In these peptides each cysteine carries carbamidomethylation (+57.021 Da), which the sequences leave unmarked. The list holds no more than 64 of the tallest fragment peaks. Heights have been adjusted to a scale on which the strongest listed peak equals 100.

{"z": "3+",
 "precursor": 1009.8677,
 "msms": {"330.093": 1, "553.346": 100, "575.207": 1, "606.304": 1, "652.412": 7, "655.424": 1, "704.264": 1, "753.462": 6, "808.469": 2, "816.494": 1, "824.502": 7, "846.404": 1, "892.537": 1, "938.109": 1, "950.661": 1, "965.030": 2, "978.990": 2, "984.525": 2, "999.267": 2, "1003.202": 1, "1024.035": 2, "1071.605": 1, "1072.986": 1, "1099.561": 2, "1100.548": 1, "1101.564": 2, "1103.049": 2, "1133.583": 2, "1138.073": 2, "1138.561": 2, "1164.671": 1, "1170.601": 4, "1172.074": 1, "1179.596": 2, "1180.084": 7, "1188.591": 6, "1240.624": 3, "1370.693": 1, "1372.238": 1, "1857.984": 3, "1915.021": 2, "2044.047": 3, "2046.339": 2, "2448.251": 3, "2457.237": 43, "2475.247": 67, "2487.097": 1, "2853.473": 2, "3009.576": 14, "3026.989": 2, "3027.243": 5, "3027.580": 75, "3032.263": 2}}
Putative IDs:
#1 VTLEYRPVIDK[hydroxyisobutyryl]TLNEADCATVPPAIR | 30%
Annotated peaks:
553.346 y5
652.412 y6 +V
753.462 y7 +T
824.502 y8 +A
984.525 y9 +C
1099.561 y10 +D
1170.601 y11 +A
978.990 y17^2
1133.583 y20^2 +PVI
606.304 b5
1071.605 b9
1857.984 b15
965.030 b16^2 +A
2044.047 b17 +D
1138.073 b19^2 +CA
1188.591 b20^2 +T
2475.247 b21 +V
1370.693 b24^2 +PPA
2853.473 b25 +I
1179.596 b20-H2O^2
1180.084 b20-NH3^2
2457.237 b21-H2O
3027.580 precursor

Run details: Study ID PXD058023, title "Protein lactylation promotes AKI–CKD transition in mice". Sample source (organism): Mus musculus. The sample: material: kidney. Enzymatic digestion was performed using trypsin. The instrument used was timsTOF Pro. The software merged each recognised isotope cluster into one peak at charge 1.